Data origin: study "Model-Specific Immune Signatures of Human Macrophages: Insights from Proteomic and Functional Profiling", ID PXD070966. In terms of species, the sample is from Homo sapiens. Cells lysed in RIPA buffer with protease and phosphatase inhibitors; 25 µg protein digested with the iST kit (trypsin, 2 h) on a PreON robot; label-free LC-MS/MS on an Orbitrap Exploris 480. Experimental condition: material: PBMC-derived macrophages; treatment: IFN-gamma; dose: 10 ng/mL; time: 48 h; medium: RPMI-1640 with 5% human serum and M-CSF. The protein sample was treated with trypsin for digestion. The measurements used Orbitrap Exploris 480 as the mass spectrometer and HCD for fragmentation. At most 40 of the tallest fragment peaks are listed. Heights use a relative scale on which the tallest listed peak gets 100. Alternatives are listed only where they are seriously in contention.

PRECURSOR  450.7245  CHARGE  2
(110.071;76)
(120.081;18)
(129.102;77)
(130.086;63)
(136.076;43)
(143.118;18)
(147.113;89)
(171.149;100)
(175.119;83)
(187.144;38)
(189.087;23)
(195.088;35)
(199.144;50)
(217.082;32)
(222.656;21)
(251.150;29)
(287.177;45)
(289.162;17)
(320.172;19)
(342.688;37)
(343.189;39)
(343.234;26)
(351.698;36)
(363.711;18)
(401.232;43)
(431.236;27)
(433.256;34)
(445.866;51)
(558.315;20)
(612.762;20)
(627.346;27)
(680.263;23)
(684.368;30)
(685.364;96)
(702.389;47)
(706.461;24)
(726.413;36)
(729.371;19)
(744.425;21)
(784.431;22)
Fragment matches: -
Matches: unknown
Measured neutral mass: 899.434 Da